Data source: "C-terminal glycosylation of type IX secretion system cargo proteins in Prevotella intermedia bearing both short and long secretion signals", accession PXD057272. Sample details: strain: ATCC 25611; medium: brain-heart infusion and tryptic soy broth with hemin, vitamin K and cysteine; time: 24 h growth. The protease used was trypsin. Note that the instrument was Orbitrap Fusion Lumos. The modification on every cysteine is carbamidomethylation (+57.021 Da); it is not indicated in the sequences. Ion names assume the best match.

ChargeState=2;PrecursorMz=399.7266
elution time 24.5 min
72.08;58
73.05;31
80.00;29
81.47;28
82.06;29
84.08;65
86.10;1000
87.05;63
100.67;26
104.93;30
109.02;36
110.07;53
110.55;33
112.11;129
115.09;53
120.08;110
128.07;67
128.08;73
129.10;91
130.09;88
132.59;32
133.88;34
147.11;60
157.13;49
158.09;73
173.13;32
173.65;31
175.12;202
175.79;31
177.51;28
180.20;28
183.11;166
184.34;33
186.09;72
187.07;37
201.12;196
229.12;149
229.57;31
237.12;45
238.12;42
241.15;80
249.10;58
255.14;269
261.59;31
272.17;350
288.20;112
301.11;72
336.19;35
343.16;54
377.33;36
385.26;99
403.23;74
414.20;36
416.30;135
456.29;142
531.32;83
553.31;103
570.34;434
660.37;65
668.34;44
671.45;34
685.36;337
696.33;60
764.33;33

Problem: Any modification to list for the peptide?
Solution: Negative.

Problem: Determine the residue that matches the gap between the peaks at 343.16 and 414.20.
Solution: Gap 71.04: alanine (A), residue mass 71.04.

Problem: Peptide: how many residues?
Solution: It contains 7 residues.

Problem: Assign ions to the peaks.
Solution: y1 +R at 175.12, y2 +P at 272.17, y3 +I at 385.26, y4 +A at 456.29, y5 +N at 570.34, y6 +D at 685.36, b2 +LD at 229.12, b3 +N at 343.16, b4 +A at 414.20, y1-NH3 at 158.09, y2-NH3 at 255.14, y5-NH3 at 553.31, y6-NH3 at 668.34, a2 at 201.12, int(NA) at 186.09, int(DNA) at 301.11, immonium L/I at 86.10, immonium N at 87.05

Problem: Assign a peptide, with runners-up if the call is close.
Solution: {"LDNAIPR": "very high"}